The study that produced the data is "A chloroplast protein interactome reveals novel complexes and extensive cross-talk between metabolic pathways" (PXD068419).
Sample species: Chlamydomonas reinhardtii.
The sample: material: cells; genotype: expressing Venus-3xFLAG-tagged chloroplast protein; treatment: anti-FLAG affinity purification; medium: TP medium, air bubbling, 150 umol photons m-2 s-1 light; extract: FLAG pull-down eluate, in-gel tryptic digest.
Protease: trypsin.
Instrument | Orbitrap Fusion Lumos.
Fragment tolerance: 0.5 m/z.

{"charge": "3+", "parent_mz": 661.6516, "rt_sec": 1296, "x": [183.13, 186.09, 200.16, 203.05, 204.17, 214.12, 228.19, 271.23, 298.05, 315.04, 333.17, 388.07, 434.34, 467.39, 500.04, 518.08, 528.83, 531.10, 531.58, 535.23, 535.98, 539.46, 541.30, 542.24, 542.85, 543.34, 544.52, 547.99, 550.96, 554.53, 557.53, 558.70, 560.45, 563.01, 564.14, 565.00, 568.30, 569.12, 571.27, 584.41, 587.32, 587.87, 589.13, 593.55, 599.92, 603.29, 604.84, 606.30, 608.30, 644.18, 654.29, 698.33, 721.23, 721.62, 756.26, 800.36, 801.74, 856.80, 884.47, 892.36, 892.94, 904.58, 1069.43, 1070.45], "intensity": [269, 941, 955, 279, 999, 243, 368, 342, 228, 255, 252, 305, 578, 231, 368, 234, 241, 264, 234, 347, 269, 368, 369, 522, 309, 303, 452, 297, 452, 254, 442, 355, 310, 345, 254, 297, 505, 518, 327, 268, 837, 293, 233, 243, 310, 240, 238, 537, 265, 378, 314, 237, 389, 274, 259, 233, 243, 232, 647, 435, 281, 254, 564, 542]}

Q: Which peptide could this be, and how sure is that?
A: AKANSDAQQGKYDATTEGK - 0.99

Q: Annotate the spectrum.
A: 204.17 -> y_2, 333.17 -> y_3, 434.34 -> y_4, 606.30 -> y_6, 721.23 -> y_7, 884.47 -> y_8, 1069.43 -> y_10, 756.26 -> y_14^2, 800.36 -> y_15^2, 856.80 -> y_16^2, 892.36 -> y_17^2, 200.16 -> b_2, 271.23 -> b_3, 587.32 -> b_6, 183.13 -> b_2-NH3, 535.23 -> y_5 or y_10^2